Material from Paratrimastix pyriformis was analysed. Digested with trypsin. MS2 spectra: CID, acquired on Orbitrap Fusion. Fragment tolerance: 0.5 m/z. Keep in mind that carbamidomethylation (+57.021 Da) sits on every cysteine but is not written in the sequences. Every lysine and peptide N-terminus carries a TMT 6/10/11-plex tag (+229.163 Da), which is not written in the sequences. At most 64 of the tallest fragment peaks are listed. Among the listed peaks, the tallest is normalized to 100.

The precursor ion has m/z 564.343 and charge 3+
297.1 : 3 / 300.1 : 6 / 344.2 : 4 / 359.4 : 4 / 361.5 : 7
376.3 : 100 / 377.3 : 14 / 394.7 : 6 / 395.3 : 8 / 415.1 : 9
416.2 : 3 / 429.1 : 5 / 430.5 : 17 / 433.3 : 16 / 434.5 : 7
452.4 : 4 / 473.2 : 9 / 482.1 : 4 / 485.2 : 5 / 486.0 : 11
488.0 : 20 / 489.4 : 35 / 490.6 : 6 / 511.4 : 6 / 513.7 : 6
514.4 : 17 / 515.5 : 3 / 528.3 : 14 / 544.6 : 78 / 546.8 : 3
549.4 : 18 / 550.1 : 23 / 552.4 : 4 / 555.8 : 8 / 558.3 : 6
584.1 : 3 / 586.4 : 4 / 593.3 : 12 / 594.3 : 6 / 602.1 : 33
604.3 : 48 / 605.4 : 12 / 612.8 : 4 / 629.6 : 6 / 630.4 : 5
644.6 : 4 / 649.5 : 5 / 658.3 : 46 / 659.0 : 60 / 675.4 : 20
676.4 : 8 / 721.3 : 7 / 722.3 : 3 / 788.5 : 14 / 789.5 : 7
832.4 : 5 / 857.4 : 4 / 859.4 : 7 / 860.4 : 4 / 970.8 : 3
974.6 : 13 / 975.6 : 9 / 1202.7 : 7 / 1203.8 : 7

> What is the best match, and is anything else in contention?
QFGIIADLDIK (very high)

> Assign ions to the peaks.
376.3 is y1, 489.4 is y2, 604.3 is y3, 832.4 is y5, 452.4 is y6 2+, 675.4 is b4, 788.5 is b5, 394.7 is b5 2+, 859.4 is b6, 430.5 is b6 2+, 974.6 is b7, 488.0 is b7 2+, 544.6 is b8 2+, 1202.7 is b9, 602.1 is b9 2+, 658.3 is b10 2+, 586.4 is y3-H2O, 377.3 is y1 iso1, 490.6 is y2 iso1, 605.4 is y3 iso1, 676.4 is b4 iso1, 789.5 is b5 iso1, 860.4 is b6 iso1, 975.6 is b7 iso1, 1203.8 is b9 iso1

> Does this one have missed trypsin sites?
There are none.

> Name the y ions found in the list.
y1, y2, y3, y5 and y6.